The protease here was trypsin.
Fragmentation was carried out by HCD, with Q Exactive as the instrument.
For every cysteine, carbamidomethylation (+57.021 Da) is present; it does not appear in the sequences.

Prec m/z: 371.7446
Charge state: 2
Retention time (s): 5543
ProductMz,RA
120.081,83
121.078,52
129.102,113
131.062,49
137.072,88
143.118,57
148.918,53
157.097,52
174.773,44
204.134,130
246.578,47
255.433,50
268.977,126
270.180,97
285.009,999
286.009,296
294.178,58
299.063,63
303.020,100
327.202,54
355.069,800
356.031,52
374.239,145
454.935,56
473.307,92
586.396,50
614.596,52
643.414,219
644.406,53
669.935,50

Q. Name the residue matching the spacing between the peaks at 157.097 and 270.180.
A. The observed gap, 113.083, agrees with the residue mass of leucine or isoleucine (L/I), 113.084.

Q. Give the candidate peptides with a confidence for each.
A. {"VGLVGLGK": 0.99}

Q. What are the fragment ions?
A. 129.102 [a2] | 157.097 [b2] | 204.134 [y2] | 270.180 [b3] | 327.202 [int. GLVG] | 374.239 [y4] | 473.307 [y5] | 586.396 [y6] | 643.414 [y7]